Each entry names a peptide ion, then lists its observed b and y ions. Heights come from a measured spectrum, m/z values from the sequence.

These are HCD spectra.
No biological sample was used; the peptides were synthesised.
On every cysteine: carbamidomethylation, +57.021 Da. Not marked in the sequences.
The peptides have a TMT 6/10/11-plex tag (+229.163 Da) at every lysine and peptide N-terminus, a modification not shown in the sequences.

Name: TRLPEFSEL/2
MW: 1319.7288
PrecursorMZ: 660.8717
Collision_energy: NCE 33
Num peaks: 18
132.102 60 y_1
261.145 40 y_2
331.218 20 b_1
348.177 40 y_3
349.232 20 b_4++
413.753 350 b_5++
487.287 120 b_6++
495.245 20 y_4
530.803 220 b_7++
595.324 999 b_8++
600.403 60 b_3
721.340 70 y_6
826.498 50 b_5
834.424 20 y_7
973.567 50 b_6
990.525 10 y_8
1060.599 30 b_7
1189.641 30 b_8

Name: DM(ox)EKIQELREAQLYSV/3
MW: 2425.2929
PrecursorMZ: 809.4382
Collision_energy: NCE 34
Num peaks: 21
118.086 324 y_1
205.118 999 y_2
345.197 765 b_1
368.182 104 y_3
489.770 156 b_4++
492.233 26 b_2
546.312 91 b_5++
610.341 91 b_6++
621.275 26 b_3
674.863 130 b_7++
731.405 91 b_8++
903.520 91 y_13++
909.495 65 b_11++
965.505 104 y_8
968.041 104 y_14++
973.524 130 b_12++
1030.067 91 b_13++
1078.589 195 y_9
1207.632 52 y_10
1335.690 104 y_11
1448.774 39 y_12

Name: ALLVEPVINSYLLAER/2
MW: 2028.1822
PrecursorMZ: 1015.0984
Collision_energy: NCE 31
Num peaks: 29
175.119 160 y_1
301.207 300 b_1
304.162 20 y_2
375.199 20 y_3
414.291 529 b_2
488.283 20 y_4
527.375 679 b_3
601.367 10 y_5
626.444 619 b_4
755.486 829 b_5
764.430 10 y_6
851.462 40 y_7
852.539 20 b_6
951.608 110 b_7
965.505 80 y_8
1064.692 80 b_8
1078.589 60 y_9
1177.658 30 y_10
1178.735 20 b_9
1265.767 20 b_10
1274.710 999 y_11
1403.753 549 y_12
1428.830 20 b_11
1502.821 440 y_13
1541.914 20 b_12
1615.905 270 y_14
1654.998 20 b_13
1728.990 160 y_15
1855.078 60 b_15

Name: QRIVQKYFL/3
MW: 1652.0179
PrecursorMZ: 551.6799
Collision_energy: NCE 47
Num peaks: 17
120.081 999 F immonium
132.102 79 y_1
257.669 427 b_2++
279.170 168 y_2
314.211 45 b_3++
358.229 382 b_1
363.745 45 b_4++
427.774 180 b_5++
514.330 393 b_2
606.403 34 b_6++
627.414 67 b_3
726.482 112 b_4
799.492 79 y_4
854.541 314 b_5
927.550 34 y_5
1026.619 45 y_6
1139.703 22 y_7

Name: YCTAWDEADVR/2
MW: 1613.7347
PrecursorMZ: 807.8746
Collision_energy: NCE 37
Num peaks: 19
175.119 230 y_1
274.187 999 y_2
389.214 20 y_3
393.234 110 b_1
460.251 40 y_4
553.264 90 b_2
589.294 140 y_5
654.312 100 b_3
704.321 20 y_6
725.349 180 b_4
890.400 20 y_7
911.428 40 b_5
961.437 20 y_8
1026.455 140 b_6
1062.485 20 y_9
1155.498 40 b_7
1222.516 30 y_10
1226.535 20 b_8
1341.562 90 b_9

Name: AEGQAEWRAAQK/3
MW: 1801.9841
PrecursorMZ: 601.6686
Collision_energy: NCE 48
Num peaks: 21
301.207 699 b_1
376.276 869 y_1
401.758 50 y_5++
430.250 649 b_2
487.271 420 b_3
494.798 260 y_6++
575.371 410 y_3
579.299 90 b_8++
594.838 20 y_8++
614.817 20 b_9++
615.330 999 b_4
646.409 490 y_4
650.336 30 b_10++
658.867 10 y_9++
686.367 559 b_5
687.378 240 y_10++
714.365 10 b_11++
751.899 30 y_11++
815.410 539 b_6
988.589 20 y_6
1001.489 70 b_7

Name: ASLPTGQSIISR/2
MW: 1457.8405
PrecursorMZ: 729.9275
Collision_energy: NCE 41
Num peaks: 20
175.119 470 y_1
262.151 110 y_2
301.207 500 b_1
375.235 110 y_3
388.239 999 b_2
488.319 60 y_4
501.323 699 b_3
575.351 80 y_5
598.376 20 b_4
699.424 220 b_5
703.410 40 y_6
756.445 160 b_6
760.431 120 y_7
861.479 90 y_8
884.504 130 b_7
958.532 599 y_9
971.536 220 b_8
1071.616 100 y_10
1084.620 50 b_9
1158.648 220 y_11

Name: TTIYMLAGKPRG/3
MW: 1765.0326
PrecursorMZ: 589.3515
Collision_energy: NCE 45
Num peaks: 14
329.193 360 y_3
331.218 350 b_1
432.266 769 b_2
464.301 70 y_7++
545.350 999 b_3
611.352 80 y_9++
708.413 759 b_4
719.431 90 b_9++
743.473 200 y_5
814.510 350 y_6
839.453 190 b_5
927.594 210 y_7
1058.634 180 y_8
1221.698 230 y_9

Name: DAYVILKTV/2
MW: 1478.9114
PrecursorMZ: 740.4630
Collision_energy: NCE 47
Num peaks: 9
345.197 759 b_1
416.234 709 b_2
576.392 130 y_3
579.298 999 b_3
678.366 569 b_4
689.476 70 y_4
791.450 190 b_5
802.560 50 y_5
904.534 30 b_6

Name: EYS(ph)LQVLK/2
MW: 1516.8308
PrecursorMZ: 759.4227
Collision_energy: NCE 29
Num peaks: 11
359.213 549 b_1
376.276 999 y_1
489.360 639 y_2
522.276 370 b_2
588.428 400 y_3
716.487 390 y_4
829.571 529 y_5
930.417 160 b_5
996.569 100 y_6
1029.486 210 b_6
1142.570 190 b_7

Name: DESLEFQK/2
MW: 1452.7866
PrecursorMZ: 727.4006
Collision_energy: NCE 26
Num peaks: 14
345.197 539 b_1
376.276 639 y_1
474.240 629 b_2
504.334 400 y_2
561.272 310 b_3
651.403 749 y_3
674.356 410 b_4
780.445 490 y_4
803.398 999 b_5
893.529 250 y_5
950.467 410 b_6
980.561 579 y_6
1078.525 470 b_7
1109.604 450 y_7

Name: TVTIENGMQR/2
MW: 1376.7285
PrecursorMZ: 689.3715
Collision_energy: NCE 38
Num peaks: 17
175.119 999 y_1
303.178 120 y_2
331.218 889 b_1
430.286 579 b_2
434.218 60 y_3
491.239 240 y_4
531.334 719 b_3
605.282 609 y_5
644.418 460 b_4
734.325 180 y_6
773.461 480 b_5
847.409 210 y_7
887.504 190 b_6
944.525 450 b_7
948.457 450 y_8
1047.525 350 y_9
1075.566 140 b_8

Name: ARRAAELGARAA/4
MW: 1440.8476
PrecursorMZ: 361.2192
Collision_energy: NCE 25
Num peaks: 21
161.092 40 y_2
205.141 60 b_3+++
223.130 70 y_5++
228.820 30 b_4+++
252.499 60 b_5+++
279.672 20 y_6++
295.514 999 b_6+++
317.193 110 y_3
333.208 130 b_7+++
352.215 140 b_8+++
375.895 70 b_9+++
378.246 30 b_5++
388.230 190 y_4
442.767 110 b_6++
445.252 909 y_5
499.309 30 b_7++
527.820 50 b_8++
558.336 250 y_6
563.338 50 b_9++
687.378 20 y_7
758.416 40 y_8